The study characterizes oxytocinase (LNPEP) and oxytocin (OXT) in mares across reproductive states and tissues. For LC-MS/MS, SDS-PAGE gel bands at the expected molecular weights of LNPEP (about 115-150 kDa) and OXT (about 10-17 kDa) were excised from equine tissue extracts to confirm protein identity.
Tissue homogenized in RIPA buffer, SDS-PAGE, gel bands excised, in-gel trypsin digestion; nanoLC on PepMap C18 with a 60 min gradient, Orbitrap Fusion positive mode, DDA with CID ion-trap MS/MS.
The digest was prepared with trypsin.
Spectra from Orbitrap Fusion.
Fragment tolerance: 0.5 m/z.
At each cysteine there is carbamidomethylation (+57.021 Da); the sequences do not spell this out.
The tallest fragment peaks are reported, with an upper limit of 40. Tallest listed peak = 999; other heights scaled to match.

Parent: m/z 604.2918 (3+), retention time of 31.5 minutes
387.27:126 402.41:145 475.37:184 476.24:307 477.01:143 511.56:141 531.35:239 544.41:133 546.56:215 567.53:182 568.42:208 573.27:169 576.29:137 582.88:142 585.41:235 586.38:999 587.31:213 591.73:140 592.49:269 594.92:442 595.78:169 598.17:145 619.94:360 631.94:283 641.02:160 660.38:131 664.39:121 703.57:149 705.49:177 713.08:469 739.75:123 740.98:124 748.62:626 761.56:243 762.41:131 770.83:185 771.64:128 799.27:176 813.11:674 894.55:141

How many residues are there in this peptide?
It has 15 residues.

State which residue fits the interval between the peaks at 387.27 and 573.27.
A gap of 186.00 fits tryptophan (W), residue mass 186.08.

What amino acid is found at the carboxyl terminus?
The residue is arginine (R).

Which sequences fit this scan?
DAEAWFTTKTEELNR
Estimated probability: 0.99

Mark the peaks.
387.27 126 b4
402.41 145 y3
475.37 184 unknown
476.24 307 unknown
477.01 143 unknown
511.56 141 unknown
531.35 239 y4
544.41 133 unknown
546.56 215 y9^2
567.53 182 b10-18^2
568.42 208 unknown
573.27 169 b5
576.29 137 b10^2
582.88 142 unknown
585.41 235 unknown
586.38 999 unknown
587.31 213 unknown
591.73 140 unknown
592.49 269 unknown
594.92 442 unknown
595.78 169 unknown
598.17 145 unknown
619.94 360 y10^2
631.94 283 unknown
641.02 160 b11^2
660.38 131 y5
664.39 121 unknown
703.57 149 unknown
705.49 177 b12^2
713.08 469 y11^2
739.75 123 unknown
740.98 124 unknown
748.62 626 y12^2
761.56 243 y6
762.41 131 y6 iso1
770.83 185 unknown
771.64 128 unknown
799.27 176 unknown
813.11 674 y13^2
894.55 141 unknown

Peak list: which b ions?
b4, b5, b10, b11 and b12.